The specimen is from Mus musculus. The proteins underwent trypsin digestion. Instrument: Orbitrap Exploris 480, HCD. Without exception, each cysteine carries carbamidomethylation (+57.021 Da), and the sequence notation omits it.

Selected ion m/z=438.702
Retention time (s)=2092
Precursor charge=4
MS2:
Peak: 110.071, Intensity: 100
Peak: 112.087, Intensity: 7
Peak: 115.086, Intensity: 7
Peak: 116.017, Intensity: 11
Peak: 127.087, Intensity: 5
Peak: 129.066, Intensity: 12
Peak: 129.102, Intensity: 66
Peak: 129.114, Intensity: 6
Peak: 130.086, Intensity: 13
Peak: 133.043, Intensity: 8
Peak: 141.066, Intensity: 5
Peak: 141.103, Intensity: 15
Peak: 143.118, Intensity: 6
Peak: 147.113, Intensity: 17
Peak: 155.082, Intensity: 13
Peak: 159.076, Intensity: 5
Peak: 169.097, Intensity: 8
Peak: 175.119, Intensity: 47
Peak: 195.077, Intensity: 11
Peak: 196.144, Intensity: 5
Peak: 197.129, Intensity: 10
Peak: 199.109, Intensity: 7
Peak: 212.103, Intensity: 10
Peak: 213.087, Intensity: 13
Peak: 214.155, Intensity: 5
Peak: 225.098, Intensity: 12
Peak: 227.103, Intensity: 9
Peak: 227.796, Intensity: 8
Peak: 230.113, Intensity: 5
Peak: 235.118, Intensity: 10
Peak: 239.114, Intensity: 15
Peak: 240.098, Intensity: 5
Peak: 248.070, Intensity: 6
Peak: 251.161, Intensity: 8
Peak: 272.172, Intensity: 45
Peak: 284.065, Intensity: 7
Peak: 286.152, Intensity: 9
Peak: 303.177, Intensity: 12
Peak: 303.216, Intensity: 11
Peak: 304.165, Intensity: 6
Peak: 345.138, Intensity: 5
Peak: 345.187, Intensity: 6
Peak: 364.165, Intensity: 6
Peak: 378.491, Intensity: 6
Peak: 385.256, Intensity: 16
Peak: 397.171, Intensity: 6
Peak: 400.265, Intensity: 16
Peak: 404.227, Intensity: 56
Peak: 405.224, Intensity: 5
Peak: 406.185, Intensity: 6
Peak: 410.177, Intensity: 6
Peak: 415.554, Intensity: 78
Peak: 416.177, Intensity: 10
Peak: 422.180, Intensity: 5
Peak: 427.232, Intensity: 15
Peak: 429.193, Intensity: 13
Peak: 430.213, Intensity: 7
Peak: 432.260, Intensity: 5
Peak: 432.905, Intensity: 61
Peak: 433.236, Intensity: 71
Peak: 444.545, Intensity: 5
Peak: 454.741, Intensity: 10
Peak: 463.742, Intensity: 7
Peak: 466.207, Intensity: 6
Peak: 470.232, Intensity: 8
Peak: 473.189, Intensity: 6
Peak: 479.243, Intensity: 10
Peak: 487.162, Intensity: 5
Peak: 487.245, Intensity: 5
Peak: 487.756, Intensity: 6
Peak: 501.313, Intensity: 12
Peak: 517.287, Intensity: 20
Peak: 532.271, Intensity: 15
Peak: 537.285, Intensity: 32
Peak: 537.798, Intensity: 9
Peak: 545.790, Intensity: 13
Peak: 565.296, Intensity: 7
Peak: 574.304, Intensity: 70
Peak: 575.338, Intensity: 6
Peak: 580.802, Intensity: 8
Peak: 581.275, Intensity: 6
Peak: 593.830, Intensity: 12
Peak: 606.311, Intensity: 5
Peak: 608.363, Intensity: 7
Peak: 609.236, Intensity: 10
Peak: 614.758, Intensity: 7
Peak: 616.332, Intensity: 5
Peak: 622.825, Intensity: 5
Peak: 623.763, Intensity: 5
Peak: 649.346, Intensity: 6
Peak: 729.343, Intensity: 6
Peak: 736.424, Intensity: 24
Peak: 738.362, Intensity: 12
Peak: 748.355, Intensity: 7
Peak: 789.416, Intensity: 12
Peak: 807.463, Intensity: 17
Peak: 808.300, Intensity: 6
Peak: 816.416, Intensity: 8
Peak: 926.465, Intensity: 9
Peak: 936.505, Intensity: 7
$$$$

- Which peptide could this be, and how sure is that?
  QESCSPHHSQGLTQR, almost certain, 99%

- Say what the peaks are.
  * 175.12 = y1+ +R
* 303.18 = y2+ +Q
* 404.23 = y3+ +T
* 789.42 = y7+
* 926.47 = y8+ +H
* 463.74 = y8++
* 532.27 = y9++ +H
* 580.80 = y10++ +P
* 345.14 = b3+ +QES
* 286.15 = y2-NH3+
* 454.74 = y8-H2O++
* 240.10 = b2-H2O+
* 487.16 = b4-H2O+
* 808.30 = b7-H2O+
* 473.19 = b8-H2O++
* 609.24 = b11-H2O++
* 230.11 = a2+
* 410.18 = int(HSQG)
* 110.07 = imm H
* 112.09 = imm R-NH3
* 129.11 = imm R
* 133.04 = imm C(cam)

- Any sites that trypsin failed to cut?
  No missed cleavages.